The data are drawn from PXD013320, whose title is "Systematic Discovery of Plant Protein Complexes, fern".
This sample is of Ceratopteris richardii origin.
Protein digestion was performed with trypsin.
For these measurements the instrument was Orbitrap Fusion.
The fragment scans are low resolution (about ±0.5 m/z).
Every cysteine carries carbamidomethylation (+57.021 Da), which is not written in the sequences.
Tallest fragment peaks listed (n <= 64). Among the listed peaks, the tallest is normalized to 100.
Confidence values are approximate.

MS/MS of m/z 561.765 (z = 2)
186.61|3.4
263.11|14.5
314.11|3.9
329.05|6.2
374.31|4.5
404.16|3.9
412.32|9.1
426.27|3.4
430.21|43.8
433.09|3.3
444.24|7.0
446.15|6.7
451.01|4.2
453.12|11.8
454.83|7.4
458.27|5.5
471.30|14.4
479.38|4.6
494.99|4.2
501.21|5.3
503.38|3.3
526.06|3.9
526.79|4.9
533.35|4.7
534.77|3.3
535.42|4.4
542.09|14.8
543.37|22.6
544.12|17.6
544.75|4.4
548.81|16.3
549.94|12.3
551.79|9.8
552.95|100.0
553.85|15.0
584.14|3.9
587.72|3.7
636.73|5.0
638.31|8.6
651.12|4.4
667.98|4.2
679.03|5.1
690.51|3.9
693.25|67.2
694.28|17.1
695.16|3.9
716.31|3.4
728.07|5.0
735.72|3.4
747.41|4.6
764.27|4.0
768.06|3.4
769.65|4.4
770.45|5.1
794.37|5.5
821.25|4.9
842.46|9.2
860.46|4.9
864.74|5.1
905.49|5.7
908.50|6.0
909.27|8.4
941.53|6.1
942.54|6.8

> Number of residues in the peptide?
11 residues long.

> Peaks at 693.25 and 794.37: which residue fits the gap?
The two peaks differ by 101.12; this matches threonine (T), residue mass 101.05.

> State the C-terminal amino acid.
That is tyrosine (Y).

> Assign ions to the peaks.
y7 693.25, y8 794.37, b3 329.05, b4 430.21, b6 584.14, b10 941.53, b4-H2O 412.32, p-H2O++ 552.95, y7 isotope 694.28

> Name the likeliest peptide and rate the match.
WAATPGGQATY
Conf.: very high

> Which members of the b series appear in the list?
b3, b4, b6 and b10.